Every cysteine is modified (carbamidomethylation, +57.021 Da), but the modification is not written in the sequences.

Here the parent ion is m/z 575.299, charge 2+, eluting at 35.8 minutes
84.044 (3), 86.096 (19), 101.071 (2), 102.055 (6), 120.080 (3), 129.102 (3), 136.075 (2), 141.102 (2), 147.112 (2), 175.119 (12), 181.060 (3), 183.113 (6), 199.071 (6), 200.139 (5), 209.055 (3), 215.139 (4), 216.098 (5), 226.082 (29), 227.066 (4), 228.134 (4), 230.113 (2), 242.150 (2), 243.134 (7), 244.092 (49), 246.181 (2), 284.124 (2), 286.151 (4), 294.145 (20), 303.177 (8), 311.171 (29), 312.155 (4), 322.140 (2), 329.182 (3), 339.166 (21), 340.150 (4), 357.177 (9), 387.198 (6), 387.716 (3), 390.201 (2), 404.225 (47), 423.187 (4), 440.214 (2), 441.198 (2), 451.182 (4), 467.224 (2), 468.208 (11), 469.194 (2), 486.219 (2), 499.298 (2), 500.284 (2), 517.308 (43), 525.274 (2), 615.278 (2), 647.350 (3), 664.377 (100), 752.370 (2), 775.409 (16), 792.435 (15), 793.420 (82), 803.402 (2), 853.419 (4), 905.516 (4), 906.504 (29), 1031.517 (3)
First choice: ENIQ(deam)FITQR
Match probability: 0.99
Elemental formula: C50H80N14O17 | Calculated mass: 1148.5826 Da | Measured neutral mass: 1148.583 Da
Peak annotations: 84.044 is immonium E-H2O, 86.096 is immonium L/I, 101.071 is immonium Q, 102.055 is a1, 120.080 is immonium F, 175.119 is y1, 200.139 is internal-NI-CO, 215.139 is internal-IT, 216.098 is a2, 226.082 is b2-H2O, 227.066 is b2-NH3, 228.134 is internal-NI, 230.113 is internal-TQ, 243.134 is internal-IQ(deam), 244.092 is b2, 286.151 is y2-NH3, 303.177 is y2, 329.182 is a3, 339.166 is b3-H2O, 340.150 is b3-NH3, 357.177 is b3, 387.198 is y3-NH3, 390.201 is internal-IQ(deam)F, 404.225 is y3, 468.208 is b4-H2O, 469.194 is b4-NH3, 486.219 is b4, 499.298 is y4-H2O, 500.284 is y4-NH3, 517.308 is y4, 615.278 is b5-H2O, 647.350 is y5-NH3, 664.377 is y5, 775.409 is y6-H2O, 793.420 is y6, 906.504 is y7

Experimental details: In terms of species, the sample is from Prevotella intermedia ATCC 25611 = DSM 20706. The enzyme used for digestion was trypsin. The instrument was Orbitrap Fusion Lumos.